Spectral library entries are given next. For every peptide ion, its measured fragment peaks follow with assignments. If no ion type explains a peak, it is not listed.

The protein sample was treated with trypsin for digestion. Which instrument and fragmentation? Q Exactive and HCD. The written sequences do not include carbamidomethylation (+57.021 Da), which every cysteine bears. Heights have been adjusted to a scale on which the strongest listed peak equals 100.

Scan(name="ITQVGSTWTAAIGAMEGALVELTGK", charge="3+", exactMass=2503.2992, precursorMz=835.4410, mz=[185.128,187.143,197.128,200.139,204.134,215.139,228.134,229.118,230.113,242.149,258.108,261.090,305.181,318.112,325.186,326.171,329.181,341.218,342.201,343.197,371.192,389.148,400.255,414.270,418.265,442.266,499.286,529.298,547.308,646.376,669.352,759.460,830.497,855.431,873.437,887.519,956.489,974.488,1016.562,1027.516,1045.527,1098.559,1116.567,1147.601,1218.635,1275.660,1388.746,1389.746], y=[9.1,14.6,18.8,9.0,34.1,25.5,8.6,15.7,14.0,29.1,8.5,24.1,64.1,15.6,52.7,8.7,9.9,12.2,7.6,31.4,10.7,12.9,8.2,9.7,49.4,28.9,9.2,12.2,71.4,60.6,8.8,50.8,17.3,8.2,8.3,100.0,13.1,7.6,63.0,12.2,11.7,16.3,23.9,42.2,17.5,74.0,10.4,12.2], assignment=["int. AI","a(2)","b(2)-H2O","int. QV-CO","y(2)","b(2)","int. QV","int. VE","int. TQ","int. AIG","int. EGA","int. ME","y(3)","int. MEG","b(3)-H2O","b(3)-NH3","int. TQV","int. GALV","int. LVE","b(3)","int. EGAL","int. GAME","y(4)-H2O","a(4)","y(4)","b(4)","b(5)","y(5)-H2O","y(5)","y(6)","b(7)-H2O","y(7)","y(8)","b(8)-H2O","b(8)","y(9)","b(9)-H2O","b(9)","y(10)","b(10)-H2O","b(10)","b(11)-H2O","b(11)","y(11)","y(12)","y(13)","y(14)","y(14) 13C"])
Confidence: confident, 99%